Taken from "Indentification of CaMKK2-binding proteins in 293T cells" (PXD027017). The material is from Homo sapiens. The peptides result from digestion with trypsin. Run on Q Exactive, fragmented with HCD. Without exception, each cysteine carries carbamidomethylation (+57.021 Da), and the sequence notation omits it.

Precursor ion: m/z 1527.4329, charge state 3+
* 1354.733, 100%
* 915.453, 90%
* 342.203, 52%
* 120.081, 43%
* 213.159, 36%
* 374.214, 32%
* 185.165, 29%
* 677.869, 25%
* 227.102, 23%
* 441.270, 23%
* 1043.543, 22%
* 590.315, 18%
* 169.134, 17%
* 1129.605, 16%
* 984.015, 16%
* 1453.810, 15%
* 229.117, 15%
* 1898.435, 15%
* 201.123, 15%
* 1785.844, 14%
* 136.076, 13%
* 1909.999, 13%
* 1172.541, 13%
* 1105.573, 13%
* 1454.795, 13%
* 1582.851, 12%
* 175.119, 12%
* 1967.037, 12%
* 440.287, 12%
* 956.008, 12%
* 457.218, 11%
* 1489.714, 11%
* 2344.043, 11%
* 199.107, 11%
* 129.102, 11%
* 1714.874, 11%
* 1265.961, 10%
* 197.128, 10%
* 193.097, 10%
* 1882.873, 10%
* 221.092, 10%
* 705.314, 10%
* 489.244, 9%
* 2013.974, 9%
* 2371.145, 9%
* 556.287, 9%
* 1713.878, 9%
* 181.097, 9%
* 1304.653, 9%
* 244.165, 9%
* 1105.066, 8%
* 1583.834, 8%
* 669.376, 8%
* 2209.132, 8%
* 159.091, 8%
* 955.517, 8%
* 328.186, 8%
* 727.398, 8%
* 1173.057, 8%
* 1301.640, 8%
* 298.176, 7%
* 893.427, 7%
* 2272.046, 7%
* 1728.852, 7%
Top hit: LVEVLDDPNEDHLYMVFELVNQGPVMEVPTLKPLSEDQAR with an M+1 precursor 90%
Calculated monoisotopic mass: 4578.2662 Da
Intensity explained: 76%
Measured neutral mass: 4579.277 Da (M+1 peak)
Labelled peaks: 175.119 (y(1)) | 374.214 (y(3)) | 489.244 (y(4)) | 705.314 (y(6)) | 915.453 (y(8)) | 1043.543 (y(9)) | 1354.733 (y(12)) | 677.869 (y(12)²⁺) | 1453.810 (y(13)) | 727.398 (y(13)²⁺) | 1582.851 (y(14)) | 1713.878 (y(15)) | 1909.999 (y(17)) | 955.517 (y(17)²⁺) | 1967.037 (y(18)) | 984.015 (y(18)²⁺) | 2209.132 (y(20)) | 1105.066 (y(20)²⁺) | 1898.435 (y(33)²⁺) | 213.159 (b(2)) | 342.203 (b(3)) | 441.270 (b(4)) | 669.376 (b(6)) | 1489.714 (b(13)) | 1882.873 (b(16)) | 2272.046 (b(19)) | 2371.145 (b(20)) | 185.165 (a(2)) | 169.134 (internal PV-CO) | 181.097 (internal PT-H2O) | 197.128 (internal PV) | 199.107 (internal PT) | 201.123 (internal LS) | 229.117 (internal VE) | 298.176 (internal VPT) | 328.186 (internal VEV) | 440.287 (internal PTLK) | 120.081 (Imm-F) | 136.076 (Imm-Y) | 1105.573 (y(20)²⁺+i) | 1714.874 (y(15)+i)